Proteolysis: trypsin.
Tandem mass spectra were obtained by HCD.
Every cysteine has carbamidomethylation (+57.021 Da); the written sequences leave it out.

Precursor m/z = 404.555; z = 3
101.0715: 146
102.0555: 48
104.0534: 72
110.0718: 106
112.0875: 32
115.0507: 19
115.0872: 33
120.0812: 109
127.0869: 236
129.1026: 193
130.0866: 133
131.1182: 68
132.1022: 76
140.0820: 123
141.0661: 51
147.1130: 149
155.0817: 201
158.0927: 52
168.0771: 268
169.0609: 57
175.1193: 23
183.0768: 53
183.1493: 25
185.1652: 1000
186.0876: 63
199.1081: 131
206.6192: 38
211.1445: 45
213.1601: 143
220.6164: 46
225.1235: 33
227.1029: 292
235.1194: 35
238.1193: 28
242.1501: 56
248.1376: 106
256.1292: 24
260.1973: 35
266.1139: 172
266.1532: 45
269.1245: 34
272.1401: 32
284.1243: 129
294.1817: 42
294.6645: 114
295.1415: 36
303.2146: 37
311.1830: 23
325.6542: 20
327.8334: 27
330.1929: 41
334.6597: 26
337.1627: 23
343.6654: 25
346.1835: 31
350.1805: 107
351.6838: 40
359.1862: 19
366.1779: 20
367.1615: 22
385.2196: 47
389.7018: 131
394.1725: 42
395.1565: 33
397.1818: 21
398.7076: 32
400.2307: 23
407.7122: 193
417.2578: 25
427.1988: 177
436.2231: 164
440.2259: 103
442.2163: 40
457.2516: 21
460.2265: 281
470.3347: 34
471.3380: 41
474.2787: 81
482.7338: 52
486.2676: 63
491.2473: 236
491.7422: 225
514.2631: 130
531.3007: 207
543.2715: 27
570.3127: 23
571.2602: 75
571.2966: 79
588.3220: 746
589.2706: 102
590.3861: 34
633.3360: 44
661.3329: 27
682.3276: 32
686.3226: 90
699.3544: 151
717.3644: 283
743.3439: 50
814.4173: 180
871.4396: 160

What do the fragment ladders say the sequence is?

The precursor ion (m/z 404.555, charge 3+) has a neutral mass of 1210.643 Da.

y series (read from the C-terminus; start 19.018, water plus a proton):
y1 147.1130: +128.0952 = K
y2 303.2146: +156.1016 = R
y3 417.2578: +114.0432 = N
y4 474.2787: +57.0209 = G
y5 531.3007: +57.0220 = G
y6 588.3220: +57.0213 = G
y7 717.3644: +129.0424 = E
y8 814.4173: +97.0529 = P
y9 871.4396: +57.0223 = G
What is left from the last y ion to MH+: 340.21 = residues not identified by this step

Result: (340.21 Da)GPEGGGNRK, incomplete where a mass is shown.

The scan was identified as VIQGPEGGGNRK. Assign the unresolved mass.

VIQ weighs 340.211, for the gap of 340.21.
Its calculated mass is 1210.642 Da, and the precursor gives 1210.643.

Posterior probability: 0.99
Labelled peaks: 185.1652: a2, 588.3220: y6, 227.1029: internal PE, 717.3644: y7, 491.2473: y10-18^2+, 127.0869: internal GP-28, 491.7422: y10-17^2+, 531.3007: y5, 155.0817: internal GP, 407.7122: y8^2+, 129.1026: y1-18, 814.4173: y8, 266.1139: internal GPE-18, 436.2231: y9^2+, 871.4396: y9, 699.3544: y7-18, 147.1130: y1, 101.0715: imm(Q), 213.1601: b2, 130.0866: y1-17, 199.1081: internal PE-28, 284.1243: internal GPE, 294.6645: y6^2+, 350.1805: y7-18^2+, 474.2787: y4, 571.2966: y6-17, 186.0876: internal QG, 242.1501: internal IQ, 158.0927: internal QG-28, 102.0555: imm(E), 266.1532: y5^2+, 303.2146: y2, 398.7076: y8-18^2+, 112.0875: imm(R-17), 417.2578: y3, 400.2307: y3-17, 457.2516: y4-17, 115.0507: internal GG, 359.1862: y7^2+